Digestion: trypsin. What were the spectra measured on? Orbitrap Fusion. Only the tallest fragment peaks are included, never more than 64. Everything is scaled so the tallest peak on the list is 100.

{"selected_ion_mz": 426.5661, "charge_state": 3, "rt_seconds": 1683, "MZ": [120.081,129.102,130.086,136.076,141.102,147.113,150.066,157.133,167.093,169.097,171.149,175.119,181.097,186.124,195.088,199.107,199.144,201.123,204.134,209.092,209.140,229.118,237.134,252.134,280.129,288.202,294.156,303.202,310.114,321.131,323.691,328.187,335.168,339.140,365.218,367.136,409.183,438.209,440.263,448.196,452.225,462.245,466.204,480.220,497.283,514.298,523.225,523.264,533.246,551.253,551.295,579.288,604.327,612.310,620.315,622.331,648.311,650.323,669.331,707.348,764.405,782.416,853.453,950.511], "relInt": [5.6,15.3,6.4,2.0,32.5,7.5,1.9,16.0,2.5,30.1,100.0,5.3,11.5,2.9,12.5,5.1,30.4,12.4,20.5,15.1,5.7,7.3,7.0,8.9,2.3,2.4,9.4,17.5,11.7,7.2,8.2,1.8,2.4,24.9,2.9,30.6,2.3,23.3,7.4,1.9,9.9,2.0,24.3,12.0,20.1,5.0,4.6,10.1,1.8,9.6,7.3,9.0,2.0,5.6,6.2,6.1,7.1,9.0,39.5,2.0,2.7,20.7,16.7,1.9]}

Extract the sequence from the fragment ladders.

The precursor's neutral mass is 1276.676 Da, given m/z 426.5661 and charge 3+.

y series from the C-terminal end, starting value H2O + H+ (19.018):
y1 147.113: +128.095 = K
y2 204.134: +57.021 = G
y3 303.202: +99.068 = V
y4 440.263: +137.061 = H
y5 497.283: +57.020 = G
y6 612.310: +115.027 = perhaps D
y7 669.331: +57.021 = G
y8 782.416: +113.085 = L/I
y9 853.453: +71.037 = A
y10 950.511: +97.058 = P
MH+ minus the last y ion: 327.17 = a gap, not read here

The b series is read from the N-terminus and starts from a proton (1.007):
b2 199.144: +198.137 = perhaps V + V
b3 328.187: +129.043 = E

That gives [198.137 Da]EPALG[115.027 Da]GHVGK; these steps do not settle the rest. I and L are not distinguished.

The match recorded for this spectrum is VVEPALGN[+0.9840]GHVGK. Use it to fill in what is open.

198.137 = VV (calculated 198.137)
115.027 = N[+0.9840] (calculated 115.027)
Its calculated mass is 1276.678 Da, and the precursor gives 1276.676.

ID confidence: confident, 99%
Fragment annotation:
171.149	a2
669.331	y7
367.136	int. GN[+0.9840]GH
199.144	b2
782.416	y8
204.134	y2
497.283	y5
303.202	y3
853.453	y9
129.102	y1-H2O
310.114	int. N[+0.9840]GH
294.156	int. GHV
147.113	y1
440.263	y4
130.086	y1-NH3
612.310	y6
186.124	y2-H2O
335.168	y7(2+)
409.183	int. N[+0.9840]GHV
950.511	y10
328.187	b3